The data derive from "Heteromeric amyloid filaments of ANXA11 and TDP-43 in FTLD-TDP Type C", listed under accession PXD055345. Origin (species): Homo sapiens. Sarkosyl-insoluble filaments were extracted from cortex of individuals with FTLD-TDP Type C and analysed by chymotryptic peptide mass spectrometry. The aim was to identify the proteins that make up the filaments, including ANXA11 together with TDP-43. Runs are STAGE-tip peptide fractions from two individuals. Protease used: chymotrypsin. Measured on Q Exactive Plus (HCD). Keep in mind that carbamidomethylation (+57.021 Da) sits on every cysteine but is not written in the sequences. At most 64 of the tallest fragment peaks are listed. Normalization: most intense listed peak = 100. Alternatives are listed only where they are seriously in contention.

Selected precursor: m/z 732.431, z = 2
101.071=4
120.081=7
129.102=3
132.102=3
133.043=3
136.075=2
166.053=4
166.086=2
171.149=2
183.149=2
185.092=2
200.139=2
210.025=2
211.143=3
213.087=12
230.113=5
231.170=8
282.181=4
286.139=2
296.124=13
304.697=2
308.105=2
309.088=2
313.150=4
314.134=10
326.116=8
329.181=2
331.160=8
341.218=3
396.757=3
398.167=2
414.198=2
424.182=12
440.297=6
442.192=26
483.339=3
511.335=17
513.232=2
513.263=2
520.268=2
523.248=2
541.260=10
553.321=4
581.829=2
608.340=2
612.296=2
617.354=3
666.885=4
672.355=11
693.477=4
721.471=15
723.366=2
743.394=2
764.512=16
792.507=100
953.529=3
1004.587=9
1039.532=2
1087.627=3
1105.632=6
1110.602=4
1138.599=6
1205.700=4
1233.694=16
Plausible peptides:
  ARLVAPLAPDTQVL - almost certain, 99%
Theoretical neutral mass: 1462.8508 Da
Cleavages seen: 8 of 13
Taxon: Homo sapiens
Measured neutral mass: 1462.847 Da
Order not shown by the fragments: A1-V4, P6-L7, P9-D10
Assigned peaks: 101.071 Q immonium, 132.102 y1, 183.149 internal PL-28, 185.092 internal PD-28, 211.143 internal PL, 213.087 internal PD, 230.113 internal TQ, 231.170 y2, 282.181 internal APL, 296.124 internal PDT-18, 314.134 internal PDT, 329.181 internal TQV, 341.218 y3-18, 396.757 b8^2, 440.297 b4, 442.192 internal PDTQ, 483.339 a5, 511.335 b5, 541.260 internal PDTQV, 553.321 b11^2, 608.340 b12-18^2, 617.354 b12^2, 666.885 b13^2, 672.355 y6, 693.477 a7, 721.471 b7, 743.394 y7, 764.512 a8, 792.507 b8, 953.529 y9, 1004.587 b10, 1087.627 b11-18, 1105.632 b11, 1205.700 a12, 1233.694 b12